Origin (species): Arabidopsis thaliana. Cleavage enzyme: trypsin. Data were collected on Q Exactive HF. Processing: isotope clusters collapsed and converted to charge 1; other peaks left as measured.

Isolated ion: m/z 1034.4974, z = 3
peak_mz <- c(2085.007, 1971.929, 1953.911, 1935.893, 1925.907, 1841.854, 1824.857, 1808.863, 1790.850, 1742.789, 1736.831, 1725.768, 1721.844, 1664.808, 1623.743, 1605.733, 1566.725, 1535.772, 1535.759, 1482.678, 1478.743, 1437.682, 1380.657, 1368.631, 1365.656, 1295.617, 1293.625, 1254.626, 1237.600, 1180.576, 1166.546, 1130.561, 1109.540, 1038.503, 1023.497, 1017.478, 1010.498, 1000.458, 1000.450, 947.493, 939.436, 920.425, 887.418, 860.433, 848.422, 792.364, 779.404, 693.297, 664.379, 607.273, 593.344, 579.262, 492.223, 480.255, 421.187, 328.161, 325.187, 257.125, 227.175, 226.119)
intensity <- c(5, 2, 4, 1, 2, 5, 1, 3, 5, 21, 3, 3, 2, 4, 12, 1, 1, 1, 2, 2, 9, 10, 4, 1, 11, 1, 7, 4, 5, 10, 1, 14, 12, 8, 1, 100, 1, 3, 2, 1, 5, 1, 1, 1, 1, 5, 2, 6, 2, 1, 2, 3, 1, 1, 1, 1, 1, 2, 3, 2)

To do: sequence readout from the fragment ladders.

Neutral precursor mass: 3100.470 Da, from m/z 1034.4974 at charge 3+.

In the y series, reading runs from the C-terminus and begins at water plus a proton (19.018):
y(n) 421.187: +402.169 = a gap (residues unknown)
y(n) 492.223: +71.036 = A
y(n) 693.297: +201.074 = possibly N + S (order not shown)
y(n) 792.364: +99.067 = V
y(n) 920.425: +128.061 = Q
y(n) 1017.478: +97.053 = P
y(n) 1130.561: +113.083 = L/I
y(n) 1293.625: +163.064 = Y
y(n) 1380.657: +87.032 = S
y(n) 1437.682: +57.025 = G
y(n) 1566.725: +129.043 = E
y(n) 1623.743: +57.018 = G
y(n) 1736.831: +113.088 = L/I
Difference between MH+ and the last y ion: 1364.65 = a gap (residues unknown)

Reading the b ions from the N-terminus, with a proton (1.007) as the start:
b(n) 480.255: +479.248 = a gap (residues unknown)
b(n) 593.344: +113.089 = L/I
b(n) 664.379: +71.035 = A
b(n) 779.404: +115.025 = D
b(n) 939.436: +160.032 = C(+57.02)
b(n) 1038.503: +99.067 = V
b(n) 1109.540: +71.037 = A
b(n) 1180.576: +71.036 = A
b(n) 1237.600: +57.024 = G
b(n) 1365.656: +128.056 = Q
b(n) 1478.743: +113.087 = L/I
b(n) 1535.759: +57.016 = G
b(n) 1664.808: +129.049 = E
b(n) 1808.863: +144.055 = possibly G + S (order not shown)
b(n) 1971.929: +163.066 = Y
b(n) 2085.007: +113.078 = L/I

So far the sequence reads {479.248}LADC(cam)VAAGQLGEGSYLPQV{201.074}A{402.169}, with masses in place of the unread parts. L stands for leucine or isoleucine, which have the same mass.

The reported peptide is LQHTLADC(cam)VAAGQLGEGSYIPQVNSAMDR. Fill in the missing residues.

LQHT accounts for the 479.248 gap (calc. 479.249).
NS accounts for the 201.074 gap (calc. 201.075).
MDR accounts for the 402.169 gap (calc. 402.169).
The whole peptide comes to 3100.471 Da, against 3100.470 measured.

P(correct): 99%
Fragment matches:
mz,ion
1017.48,y9
1130.56,y10
1109.54,b10
1623.74,y15
1365.66,b13
1437.68,y13
1180.58,b11
1478.74,b14
1038.50,b9
1293.63,y11
693.30,y6
2085.01,b20
792.36,y7
1790.85,b18-H2O
1237.60,b12
939.44,b8
1664.81,b16
1380.66,y12
1953.91,b19-H2O
1808.86,b18
1736.83,y16
1971.93,b19
779.40,b7
226.12,internal PQ
664.38,b6
593.34,b5
257.13,internal AGQ
1000.45,y9-NH3
1535.76,b15
920.43,y8
325.19,internal PQV
480.26,b4
1023.50,y20-H2O++
492.22,y4
421.19,y3
1605.73,y15-H2O
1566.73,y14
328.16,internal AAGQ